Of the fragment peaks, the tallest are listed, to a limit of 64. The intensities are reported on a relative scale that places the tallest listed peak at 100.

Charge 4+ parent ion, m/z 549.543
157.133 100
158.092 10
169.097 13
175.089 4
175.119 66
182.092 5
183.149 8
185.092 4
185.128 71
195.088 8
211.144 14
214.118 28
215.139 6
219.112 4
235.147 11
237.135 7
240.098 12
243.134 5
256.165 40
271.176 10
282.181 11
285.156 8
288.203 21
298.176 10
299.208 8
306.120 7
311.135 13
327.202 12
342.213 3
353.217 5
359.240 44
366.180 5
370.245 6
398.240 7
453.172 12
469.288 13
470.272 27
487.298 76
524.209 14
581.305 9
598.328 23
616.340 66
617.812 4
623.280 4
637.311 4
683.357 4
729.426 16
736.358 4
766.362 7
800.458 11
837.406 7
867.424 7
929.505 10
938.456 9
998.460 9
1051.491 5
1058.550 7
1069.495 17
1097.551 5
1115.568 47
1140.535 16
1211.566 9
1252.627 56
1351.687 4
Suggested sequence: ALAAAMTTLVHGEEALEQAIR (confidence 0.99)
Mods: none
Elemental formula: C94H159N27O31S
Backbone bonds with an ion: 16 of 20
From protein: Tyrosine--tRNA ligase (tyrS, A0A0B6ASW1)
Protein positions: 297-317
Precursor neutral mass: 2194.143 Da
Annotation: 157.133 a2+, 487.298 y4+, 185.128 b2+, 175.119 y1+, 616.340 y5+, 1252.627 y11+, 1115.568 y10+, 359.240 y3+, 256.165 b3+, 214.118 internal AAA, 470.272 y4-NH3+, 598.328 y5-H2O+, 288.203 y2+, 729.426 y6+, 469.288 y4-H2O+, 453.172 internal HGEE, 327.202 b4+, 800.458 y7+, 158.092 y1-NH3+, 929.505 y8+, 271.176 y2-NH3+, 195.088 internal HG, 299.208 a4+, 237.135 internal VH, 1058.550 y9+, 398.240 b5+, 215.139 internal TL, 370.245 a5+, 1097.551 y10-H2O+, 243.134 internal LE, 1351.687 y12+, 617.812 y11-H2O++, 342.213 y3-NH3+

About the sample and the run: The sample was taken from Priestia megaterium NBRC 15308 = ATCC 14581. Recorded for this sample: strain: NBRC 15308 (ATCC 14581). The digesting enzyme was trypsin. Analysis was carried out on Q Exactive.